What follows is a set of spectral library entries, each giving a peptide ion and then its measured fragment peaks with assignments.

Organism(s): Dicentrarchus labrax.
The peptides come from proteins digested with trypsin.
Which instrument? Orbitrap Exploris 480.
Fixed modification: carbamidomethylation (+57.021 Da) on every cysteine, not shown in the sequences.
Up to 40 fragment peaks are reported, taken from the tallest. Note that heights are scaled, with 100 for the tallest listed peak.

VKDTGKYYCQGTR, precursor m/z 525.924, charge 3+
129.102(100); 130.086(3); 136.076(7) (imm(Y)); 147.113(3); 175.120(5) (y1);
186.124(12) (internal-GK); 189.088(3); 217.134(3); 223.156(3); 225.098(5);
225.166(4); 228.171(5) (b2); 239.114(5); 251.150(12); 253.093(7);
317.139(3); 333.187(6) (y3); 336.131(3); 354.142(3); 364.234(8);
434.207(4); 461.249(7) (y4); 487.227(9); 492.901(12) (y12+++); 493.233(12) (y12+++ 13C);
499.282(10); 538.254(3) (y8++); 565.257(4); 566.761(8) (y9++); 617.288(15) (y10++);
621.279(15) (y5); 651.282(4); 657.368(5); 666.294(6) (y11-NH3++); 674.801(35) (y11++);
730.338(4) (y12-NH3++); 738.853(11) (y12++); 784.340(20) (y6); 947.404(27) (y7); 949.418(3)
How sure: firm, 99%

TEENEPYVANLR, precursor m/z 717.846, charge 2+
120.081(7); 129.102(23); 136.076(100) (imm(Y)); 147.113(11); 173.129(5);
175.119(6) (y1); 181.097(36); 201.124(5); 203.103(12) (a2); 231.097(11) (b2);
244.094(8); 244.165(17); 248.161(8); 275.102(9); 292.129(19);
385.219(10) (y3-NH3); 390.224(25); 407.156(6); 473.284(7) (y4); 532.289(8);
615.319(5); 651.339(7); 664.382(6); 682.389(27); 761.431(12);
779.441(97); 832.467(38) (y7); 858.377(5); 890.474(12); 920.507(6);
951.485(5); 961.510(7) (y8); 978.536(8); 1062.514(5); 1075.550(7) (y9);
1079.556(8); 1083.577(6); 1204.599(6) (y10); 1242.605(6); 1370.683(6)
How sure: firm, 99%

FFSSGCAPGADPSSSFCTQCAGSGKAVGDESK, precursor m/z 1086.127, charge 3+
120.081(50) (imm(F)); 126.055(20); 138.055(94); 168.066(43); 186.076(22);
204.087(65); 234.145(11) (y2); 267.149(39) (a2); 274.092(39); 292.103(10);
295.143(23) (b2); 341.146(40) (internal-PGAD); 363.188(8) (y3); 366.139(28); 535.235(32) (y5);
634.307(13) (y6); 705.338(17) (y7); 757.300(15) (b7); 834.036(10); 834.359(11);
890.456(9) (y9); 1034.515(17) (y11); 1068.520(9); 1069.506(14); 1080.474(94) (y21++);
1105.548(13) (y12); 1137.980(10) (y22++); 1241.547(12) (y25-H2O++); 1242.034(19) (y25-NH3++); 1250.541(100) (y25++);
1252.529(15); 1265.581(12) (y13); 1286.066(20) (y26++); 1286.546(27); 1394.618(9);
1494.695(9) (y15); 1549.745(19); 1654.722(9) (y16); 2159.960(9) (y21); 2160.935(10)
How sure: firm, 99%